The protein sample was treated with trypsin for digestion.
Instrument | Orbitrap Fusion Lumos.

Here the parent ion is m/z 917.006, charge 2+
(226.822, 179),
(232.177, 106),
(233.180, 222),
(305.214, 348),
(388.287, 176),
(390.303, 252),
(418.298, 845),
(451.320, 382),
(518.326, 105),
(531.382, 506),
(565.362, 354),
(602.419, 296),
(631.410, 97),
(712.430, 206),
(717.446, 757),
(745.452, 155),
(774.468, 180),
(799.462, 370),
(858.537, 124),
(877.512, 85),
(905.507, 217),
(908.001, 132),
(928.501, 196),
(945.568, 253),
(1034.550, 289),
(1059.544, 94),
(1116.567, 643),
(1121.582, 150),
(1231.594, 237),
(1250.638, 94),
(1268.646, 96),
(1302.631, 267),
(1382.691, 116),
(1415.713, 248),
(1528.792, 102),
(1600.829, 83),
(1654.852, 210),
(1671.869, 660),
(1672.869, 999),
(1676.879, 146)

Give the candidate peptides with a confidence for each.
[TMTpro]-LLADGMESFNK[TMTpro]
Est. probability: 99%

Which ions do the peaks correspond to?
418.298 b1 | 717.446 b4 | 1116.567 y7 | 531.382 b2 | 451.320 y1 | 799.462 y4 | 565.362 y2 | 305.214 intact tag | 602.419 b3 | 1034.550 b7 | 1302.631 y9 | 390.303 a1 | 1415.713 y10 | 1231.594 y8 | 905.507 b6 | 712.430 y3 | 928.501 y5 | 774.468 b5 | 1121.582 b8 | 908.001 prec-H2O++ | 1382.691 b10 | 1268.646 b9 | 1250.638 b9-H2O | 1059.544 y6 | 877.512 a6

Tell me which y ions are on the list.
y1, y2, y3, y4, y5, y6, y7, y8, y9 and y10.